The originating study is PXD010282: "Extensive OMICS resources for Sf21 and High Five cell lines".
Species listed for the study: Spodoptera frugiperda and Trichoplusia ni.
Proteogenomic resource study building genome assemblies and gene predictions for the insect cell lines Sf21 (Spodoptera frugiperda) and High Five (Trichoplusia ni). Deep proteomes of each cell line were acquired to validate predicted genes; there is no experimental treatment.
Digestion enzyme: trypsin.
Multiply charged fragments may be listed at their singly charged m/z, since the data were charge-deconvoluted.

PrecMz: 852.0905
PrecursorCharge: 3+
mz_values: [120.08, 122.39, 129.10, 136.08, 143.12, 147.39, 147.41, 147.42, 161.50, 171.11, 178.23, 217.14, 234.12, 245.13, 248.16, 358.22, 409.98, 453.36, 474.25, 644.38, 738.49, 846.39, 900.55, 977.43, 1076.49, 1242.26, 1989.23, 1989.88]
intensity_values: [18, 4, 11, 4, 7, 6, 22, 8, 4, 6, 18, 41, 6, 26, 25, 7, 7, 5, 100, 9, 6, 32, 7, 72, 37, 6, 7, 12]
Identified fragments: imm F 120.08; y1-H2O 129.10; int GL-CO 143.12; int GL 171.11; a2 217.14; b2 245.13; y2 248.16; b3 358.22; y4 474.25; y7 846.39; b8 900.55; y8 977.43; y9 1076.49
Assignment: MILKPFGLSTENFVMEQDPETK [good]
Calculated monoisotopic mass: 2553.2495 Da; Error: +0.1 ppm; Bond coverage: 8 of 21; Cleavage: one end was not made by the enzyme; Residues the ladder does not order: M1-I2, K4-L8, S9-F13, E16-D18, P19-E20, T21-K22